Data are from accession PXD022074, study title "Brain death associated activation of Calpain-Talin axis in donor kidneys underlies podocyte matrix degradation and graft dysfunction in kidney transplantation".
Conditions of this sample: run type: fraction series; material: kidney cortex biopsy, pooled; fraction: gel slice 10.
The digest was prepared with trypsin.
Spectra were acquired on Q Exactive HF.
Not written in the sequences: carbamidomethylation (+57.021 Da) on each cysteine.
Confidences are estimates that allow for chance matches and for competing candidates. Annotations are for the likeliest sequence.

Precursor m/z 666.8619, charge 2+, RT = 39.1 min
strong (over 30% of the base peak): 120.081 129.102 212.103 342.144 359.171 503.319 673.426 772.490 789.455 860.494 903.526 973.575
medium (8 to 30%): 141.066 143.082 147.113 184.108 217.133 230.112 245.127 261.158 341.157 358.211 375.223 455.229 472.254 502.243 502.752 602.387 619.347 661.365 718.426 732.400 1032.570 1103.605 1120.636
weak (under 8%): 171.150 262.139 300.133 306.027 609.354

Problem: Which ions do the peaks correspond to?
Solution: 129.102 (y1-H2O), 141.066 (b2-H2O), 147.113 (y1), 212.103 (b3-H2O), 230.112 (b3), 262.139 (y2), 375.223 (y3), 503.319 (y4), 602.387 (y5), 673.426 (y6), 772.490 (y7), 903.526 (y8), 1032.570 (y9), 1103.605 (y10)

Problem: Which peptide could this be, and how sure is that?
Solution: GTAAEMVAVKLDK (confidence 0.99)
Apparently also in the isolation window: NPFLAAVTTNRK (2+), giving 359.171 (b3), 472.254 (b4), 619.347 (y5), 789.455 (y7), 860.494 (y8), 973.575 (y9), 1120.636 (y10)